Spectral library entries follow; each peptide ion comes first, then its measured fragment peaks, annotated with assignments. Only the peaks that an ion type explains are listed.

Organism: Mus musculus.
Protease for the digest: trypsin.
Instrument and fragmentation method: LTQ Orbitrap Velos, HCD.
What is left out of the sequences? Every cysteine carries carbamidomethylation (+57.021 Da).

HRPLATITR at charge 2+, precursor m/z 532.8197
74.061 : 6 T immonium;
86.097 : 20 L/I immonium;
110.071 : 50 H immonium;
112.087 : 11 R-NH3 immonium;
157.109 : 4 y1-H2O;
158.092 : 13 y1-NH3;
175.119 : 61 y1;
183.150 : 7 internal PL-CO;
211.144 : 5 internal PL;
259.136 : 23 y2-NH3;
276.168 : 5 y2;
277.140 : 91 b2-NH3;
282.182 : 9 internal PLA;
294.167 : 62 b2;
316.186 : 3 internal TIT;
329.693 : 6 b6-H2O 2+;
338.702 : 7 b6 2+;
372.225 : 3 y3-NH3;
383.229 : 9 internal PLAT;
386.242 : 4 y7 2+;
389.248 : 2 y3;
395.236 : 2 b7 2+;
436.764 : 2 b8-H2O 2+;
455.782 : 3 y8-NH3 2+;
464.288 : 10 y8 2+;
490.304 : 4 y4;
496.310 : 3 internal PLATI;
504.306 : 2 b4;
523.818 : 5 precursor-H2O 2+;
524.306 : 13 precursor-NH3 2+;
547.349 : 2 a5;
561.334 : 6 y5;
575.342 : 5 b5;
658.377 : 11 b6-H2O;
659.372 : 6 b6-NH3;
674.415 : 3 y6;
676.383 : 9 b6;
753.455 : 6 y7-H2O;
754.447 : 7 y7-NH3;
761.473 : 7 a7;
771.470 : 100 y7;
789.468 : 6 b7;
872.505 : 2 b8-H2O;
910.541 : 5 y8-NH3
Assignment confidence: secure

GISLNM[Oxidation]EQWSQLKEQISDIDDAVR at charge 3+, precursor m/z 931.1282
345.224 : 57 y3;
353.213 : 9 b4-H2O;
460.253 : 51 y4;
575.273 : 25 y5;
688.360 : 58 y6;
694.856 : 14 y12 2+;
761.335 : 9 b7;
803.382 : 27 y7;
886.414 : 10 b15-NH3 2+;
890.420 : 100 y8;
943.449 : 54 y16-NH3 2+;
951.989 : 12 y16 2+;
1003.509 : 52 y9;
1007.482 : 14 y17-NH3 2+;
1011.490 : 26 b9-CH4SO;
1114.543 : 19 y10-NH3;
1131.582 : 35 y10;
1242.604 : 14 y11-H2O;
1243.561 : 12 y11-NH3;
1260.616 : 57 y11;
1385.643 : 20 b12-H2O;
1388.696 : 31 y12;
1403.652 : 44 b12;
1501.767 : 19 y13
Assignment confidence: secure